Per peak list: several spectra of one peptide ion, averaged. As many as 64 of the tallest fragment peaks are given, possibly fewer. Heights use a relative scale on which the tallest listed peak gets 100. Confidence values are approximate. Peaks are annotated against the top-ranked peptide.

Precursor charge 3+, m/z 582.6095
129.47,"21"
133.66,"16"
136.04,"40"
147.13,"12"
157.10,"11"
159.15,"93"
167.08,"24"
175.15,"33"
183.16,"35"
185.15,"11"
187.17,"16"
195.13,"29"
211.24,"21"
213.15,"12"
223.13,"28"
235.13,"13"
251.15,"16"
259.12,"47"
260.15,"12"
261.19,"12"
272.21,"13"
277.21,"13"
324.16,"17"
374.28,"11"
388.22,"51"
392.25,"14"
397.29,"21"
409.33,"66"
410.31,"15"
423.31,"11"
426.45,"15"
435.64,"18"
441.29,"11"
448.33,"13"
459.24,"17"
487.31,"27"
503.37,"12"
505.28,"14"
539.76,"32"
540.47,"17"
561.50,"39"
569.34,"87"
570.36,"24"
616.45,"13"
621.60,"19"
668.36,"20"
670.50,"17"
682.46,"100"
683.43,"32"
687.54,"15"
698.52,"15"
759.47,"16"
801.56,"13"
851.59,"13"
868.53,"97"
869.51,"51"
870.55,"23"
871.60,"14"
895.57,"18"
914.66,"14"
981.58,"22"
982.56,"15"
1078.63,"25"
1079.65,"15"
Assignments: 682.46 [y5], 868.53 [y6], 159.15 [immonium W], 569.34 [y4], 409.33 [y3], 388.22 [b3-H2O], 869.51 [y6 M+1], 259.12 [b2-H2O], 136.04 [immonium Y], 175.15 [y1], 539.76 [y8(2+) or y12(3+)], 683.43 [y5 M+1], 487.31 [b4-H2O], 1078.63 [y8], 570.36 [y4 M+1], 981.58 [y7], 668.36 [b5], 621.60 [y9(2+)], 982.56 [y7 M+1], 410.31 [y3 M+1], 1079.65 [y8 M+1], 392.25 [y3-NH3], 505.28 [b4], 277.21 [b2], 374.28 [b6-H2O(2+)]
Match: EM[Oxidation]EVYPLWLC[Carbamidomethyl]PHR (99%)
Mods: oxidation on M2 and carbamidomethylation on C10 | Share of listed intensity explained: 59% | Cleavages seen: 9 of 12 | Order taken from the database: E1-M2, E3-V4, P11-H12

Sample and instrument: Source species: Zea mays. How were the ions fragmented? By HCD. Low-resolution MS/MS; allow 0.5 m/z on fragment masses.